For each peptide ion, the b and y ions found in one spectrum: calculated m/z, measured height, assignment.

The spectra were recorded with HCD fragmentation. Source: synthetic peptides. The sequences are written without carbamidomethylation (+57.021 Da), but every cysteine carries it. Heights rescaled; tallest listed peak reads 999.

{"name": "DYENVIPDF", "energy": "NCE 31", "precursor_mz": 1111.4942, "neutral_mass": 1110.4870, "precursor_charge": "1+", "msms": [[279.098, 240, "b2+"], [281.113, 40, "y2+"], [378.166, 320, "y3+"], [408.140, 230, "b3+"], [491.250, 130, "y4+"], [522.183, 559, "b4+"], [621.251, 999, "b5+"], [734.336, 70, "b6+"]]}

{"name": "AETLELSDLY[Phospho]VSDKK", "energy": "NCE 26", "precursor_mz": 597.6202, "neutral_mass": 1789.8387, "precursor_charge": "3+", "msms": [[147.113, 110, "y1+"], [201.087, 380, "b2+"], [275.208, 60, "y2+"], [302.135, 50, "b3+"], [524.242, 40, "y8++"], [567.758, 120, "y9++"], [576.335, 40, "y5+"], [624.300, 260, "y10++"], [688.821, 300, "y11++"], [745.363, 260, "y12++"], [795.887, 999, "y13++"], [819.365, 50, "y6+"], [860.408, 40, "y14++"], [1047.476, 40, "y8+"], [1134.508, 50, "y9+"]]}

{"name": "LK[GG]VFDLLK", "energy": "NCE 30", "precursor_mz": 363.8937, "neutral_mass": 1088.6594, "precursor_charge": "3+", "msms": [[147.113, 849, "y1+"], [178.618, 40, "b2++"], [187.144, 30, "y3++"], [260.197, 839, "y2+"], [318.192, 30, "y5++"], [356.229, 250, "b2+"], [367.726, 20, "y6++"], [373.281, 519, "y3+"], [455.298, 240, "b3+"], [488.308, 819, "y4+"], [602.366, 20, "b4+"], [635.376, 999, "y5+"], [717.393, 60, "b5+"], [734.445, 470, "y6+"], [830.477, 20, "b6+"]]}

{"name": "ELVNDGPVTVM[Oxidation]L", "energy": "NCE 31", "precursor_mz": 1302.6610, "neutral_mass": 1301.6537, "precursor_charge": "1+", "msms": [[243.134, 340, "b2+"], [279.137, 999, "y2+"], [342.202, 240, "b3+"], [378.206, 320, "y3+"], [456.245, 150, "b4+"], [479.253, 340, "y4+"], [571.272, 250, "b5+"], [628.294, 180, "b6+"], [675.375, 829, "y6+"], [725.346, 210, "b7+"], [732.396, 340, "y7+"], [824.415, 250, "b8+"], [925.463, 220, "b9+"], [961.466, 190, "y9+"]]}

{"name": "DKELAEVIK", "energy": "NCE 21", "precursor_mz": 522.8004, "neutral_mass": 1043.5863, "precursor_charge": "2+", "msms": [[147.113, 200, "y1+"], [244.129, 410, "b2+"], [260.197, 70, "y2+"], [359.265, 70, "y3+"], [373.172, 260, "b3+"], [465.287, 699, "y8++"], [486.256, 120, "b4+"], [488.308, 80, "y4+"], [557.293, 60, "b5+"], [559.345, 220, "y5+"], [672.429, 480, "y6+"], [686.336, 60, "b6+"], [785.404, 110, "b7+"], [801.472, 999, "y7+"], [898.488, 180, "b8+"]]}

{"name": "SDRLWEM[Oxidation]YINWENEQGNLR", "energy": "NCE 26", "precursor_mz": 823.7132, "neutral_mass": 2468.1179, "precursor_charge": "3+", "msms": [[175.119, 140, "y1+"], [288.203, 130, "y2+"], [402.246, 30, "y3+"], [415.709, 30, "y7++"], [459.267, 370, "y4+"], [467.708, 200, "b7++"], [472.251, 100, "b4+"], [549.240, 539, "b8++"], [573.270, 190, "y9++"], [587.326, 370, "y5+"], [605.782, 140, "b9++"], [630.292, 160, "y10++"], [658.331, 150, "b5+"], [662.803, 170, "b10++"], [716.369, 280, "y6+"], [755.843, 290, "b11++"], [787.373, 160, "b6+"], [820.364, 100, "b12++"], [830.411, 999, "y7+"], [877.386, 20, "b13++"], [934.409, 370, "b7+"], [941.907, 110, "b14++"], [959.454, 739, "y8+"], [1097.472, 529, "b8+"], [1145.533, 380, "y9+"], [1210.556, 420, "b9+"], [1259.576, 619, "y10+"], [1324.599, 340, "b10+"], [1510.678, 30, "b11+"]]}